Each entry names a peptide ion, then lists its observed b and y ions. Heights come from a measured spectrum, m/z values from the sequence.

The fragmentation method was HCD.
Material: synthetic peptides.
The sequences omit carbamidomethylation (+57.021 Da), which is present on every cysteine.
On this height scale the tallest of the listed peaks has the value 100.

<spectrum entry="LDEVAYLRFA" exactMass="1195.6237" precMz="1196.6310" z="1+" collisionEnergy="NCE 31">
<msms>
  <pt mz="229.118" h="5" ion="b2"/>
  <pt mz="358.161" h="11" ion="b3"/>
  <pt mz="393.224" h="5" ion="y3"/>
  <pt mz="457.229" h="7" ion="b4"/>
  <pt mz="528.266" h="11" ion="b5"/>
  <pt mz="691.330" h="7" ion="b6"/>
  <pt mz="804.414" h="4" ion="b7"/>
  <pt mz="839.477" h="22" ion="y7"/>
  <pt mz="960.515" h="19" ion="b8"/>
  <pt mz="968.520" h="100" ion="y8"/>
  <pt mz="1107.583" h="6" ion="b9"/>
</msms>
</spectrum>

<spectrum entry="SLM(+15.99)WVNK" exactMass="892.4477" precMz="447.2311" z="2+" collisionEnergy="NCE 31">
<msms>
  <pt mz="147.113" h="25" ion="y1"/>
  <pt mz="201.123" h="48" ion="b2"/>
  <pt mz="261.156" h="100" ion="y2"/>
  <pt mz="347.173" h="7" ion="y5 2+"/>
  <pt mz="348.159" h="24" ion="b3"/>
  <pt mz="360.224" h="46" ion="y3"/>
  <pt mz="403.715" h="5" ion="y6 2+"/>
  <pt mz="534.238" h="4" ion="b4"/>
  <pt mz="546.303" h="62" ion="y4"/>
  <pt mz="633.307" h="2" ion="b5"/>
  <pt mz="693.339" h="95" ion="y5"/>
  <pt mz="806.423" h="3" ion="y6"/>
</msms>
</spectrum>

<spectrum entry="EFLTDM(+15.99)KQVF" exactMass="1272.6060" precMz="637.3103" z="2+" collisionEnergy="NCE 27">
<msms>
  <pt mz="166.086" h="85" ion="y1"/>
  <pt mz="265.155" h="38" ion="y2"/>
  <pt mz="277.118" h="100" ion="b2"/>
  <pt mz="390.202" h="8" ion="b3"/>
  <pt mz="442.713" h="5" ion="y7 2+"/>
  <pt mz="491.250" h="14" ion="b4"/>
  <pt mz="499.255" h="10" ion="y8 2+"/>
  <pt mz="505.237" h="20" ion="b8 2+"/>
  <pt mz="521.308" h="10" ion="y4"/>
  <pt mz="554.771" h="7" ion="b9 2+"/>
  <pt mz="606.277" h="6" ion="b5"/>
  <pt mz="668.344" h="19" ion="y5"/>
  <pt mz="783.371" h="37" ion="y6"/>
  <pt mz="881.407" h="22" ion="b7"/>
  <pt mz="884.418" h="70" ion="y7"/>
  <pt mz="997.502" h="42" ion="y8"/>
  <pt mz="1009.466" h="58" ion="b8"/>
  <pt mz="1108.534" h="27" ion="b9"/>
</msms>
</spectrum>